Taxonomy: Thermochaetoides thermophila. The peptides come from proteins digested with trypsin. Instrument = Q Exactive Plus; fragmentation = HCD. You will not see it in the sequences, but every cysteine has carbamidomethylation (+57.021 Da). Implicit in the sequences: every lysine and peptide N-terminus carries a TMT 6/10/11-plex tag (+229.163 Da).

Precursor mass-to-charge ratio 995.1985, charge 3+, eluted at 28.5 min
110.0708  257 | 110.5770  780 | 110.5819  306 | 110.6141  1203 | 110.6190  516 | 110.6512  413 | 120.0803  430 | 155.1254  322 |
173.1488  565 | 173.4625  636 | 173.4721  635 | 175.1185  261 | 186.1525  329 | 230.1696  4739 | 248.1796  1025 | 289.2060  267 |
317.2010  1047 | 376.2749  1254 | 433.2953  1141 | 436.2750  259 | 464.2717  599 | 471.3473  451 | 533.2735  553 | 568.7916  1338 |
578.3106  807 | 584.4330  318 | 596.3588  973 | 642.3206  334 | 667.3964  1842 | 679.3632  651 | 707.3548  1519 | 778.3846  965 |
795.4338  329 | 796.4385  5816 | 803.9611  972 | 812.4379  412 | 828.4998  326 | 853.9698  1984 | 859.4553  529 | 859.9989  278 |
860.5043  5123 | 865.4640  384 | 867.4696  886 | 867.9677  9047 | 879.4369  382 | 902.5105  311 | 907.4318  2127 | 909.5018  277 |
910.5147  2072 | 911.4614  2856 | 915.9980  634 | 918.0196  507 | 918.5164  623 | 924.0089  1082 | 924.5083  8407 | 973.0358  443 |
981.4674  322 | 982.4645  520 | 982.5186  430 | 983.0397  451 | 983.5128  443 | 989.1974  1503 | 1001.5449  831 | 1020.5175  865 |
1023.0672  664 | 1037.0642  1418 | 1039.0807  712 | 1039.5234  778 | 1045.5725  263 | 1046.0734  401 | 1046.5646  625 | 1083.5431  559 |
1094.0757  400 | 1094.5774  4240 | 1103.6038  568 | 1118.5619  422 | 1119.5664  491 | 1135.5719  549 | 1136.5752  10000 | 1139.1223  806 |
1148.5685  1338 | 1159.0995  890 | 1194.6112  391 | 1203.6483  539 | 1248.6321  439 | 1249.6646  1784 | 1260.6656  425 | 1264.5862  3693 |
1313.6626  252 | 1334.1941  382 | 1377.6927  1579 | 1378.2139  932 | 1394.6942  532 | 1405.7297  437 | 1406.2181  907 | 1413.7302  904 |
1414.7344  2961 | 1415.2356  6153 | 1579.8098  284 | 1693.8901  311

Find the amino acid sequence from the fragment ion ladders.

The 3+ precursor at m/z 995.1985 corresponds to a neutral mass of 2982.574 Da.

The y series goes from the C-terminus, and its starting value is water plus a proton (19.018):
y1 376.2749: +357.2571 = K(+229.16)
y2 433.2953: +57.0204 = G
y3 596.3588: +163.0635 = Y
y4 667.3964: +71.0376 = A
y5 796.4385: +129.0421 = E
y6 911.4614: +115.0229 = tentatively D
y? 1039.5234: +128.0620 = a gap that may be Q, or A + G (this step gives no order)
y? 1136.5752: +97.0518 = P
y? 1249.6646: +113.0894 = L/I
From the final y ion to the whole peptide (MH+): 1733.92 = a gap that this step does not resolve

b fragments, read from the N-terminus, starting with one proton (1.007):
b1 317.2010: +316.1937 = S with the terminal +229.16
b2 464.2717: +147.0707 = F
b3 578.3106: +114.0389 = N
b4 707.3548: +129.0442 = E
b5 778.3846: +71.0298 = A
b6 907.4318: +129.0472 = E
b7 1020.5175: +113.0857 = L/I
b9 1264.5862: +244.0687 = a gap that may be D + E, or M(+15.99) + P (this step gives no order)

b 1264.5862 plus y 1249.6646 differs from the neutral mass plus two protons by 470.34 = a gap that may be K(+229.16) + L/I (this step gives no order)

Together the steps give SFNEAEL<244.0687><470.34>LP<128.0620><115.0229>EAYGK, with each open stretch written as its mass. Each L may be isoleucine.

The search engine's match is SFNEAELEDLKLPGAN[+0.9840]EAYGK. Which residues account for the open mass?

The gap of 244.0687 is ED, calculated 244.070.
The gap of 470.34 is LK[+229.1629], calculated 470.342.
The gap of 128.0620 is GA, calculated 128.059.
The gap of 115.0229 is N[+0.9840], calculated 115.027.
Calculated mass 2982.579 Da; observed 2982.574 Da.

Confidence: 0.99
Ion assignments: y1 at 376.2749, y2 at 433.2953, y3 at 596.3588, y4 at 667.3964, y5 at 796.4385, y6 at 911.4614, y8 at 1039.5234, y9 at 1136.5752, y9 2+ at 568.7916, y10 at 1249.6646, y11 2+ at 803.9611, y12 2+ at 860.5043, y13 2+ at 918.0196, y15 2+ at 1039.0807, y16 2+ at 1103.6038, y17 2+ at 1139.1223, y18 2+ at 1203.6483, y19 2+ at 1260.6656, y20 2+ at 1334.1941, b1 at 317.2010, b2 at 464.2717, b3 at 578.3106, b4 at 707.3548, b5 at 778.3846, b6 at 907.4318, b7 at 1020.5175, b9 at 1264.5862, b11 2+ at 867.9677, b12 2+ at 924.5083, b13 2+ at 973.0358, b14 2+ at 1001.5449, b15 2+ at 1037.0642, b16 2+ at 1094.5774, b17 2+ at 1159.0995, b18 2+ at 1194.6112, y9-H2O at 1118.5619, y13-NH3 2+ at 909.5018, b11-NH3 2+ at 859.4553, b12-NH3 2+ at 915.9980, a1 at 289.2060, a2 at 436.2750, a4 at 679.3632, a6 at 879.4369, precursor-H2O 3+ at 989.1974, internal LK at 471.3473, internal LKL at 584.4330, imm(F) at 120.0803, cleaved tag at 230.1696, y13 2+ M+1 at 918.5164, y9-H2O M+1 at 1119.5664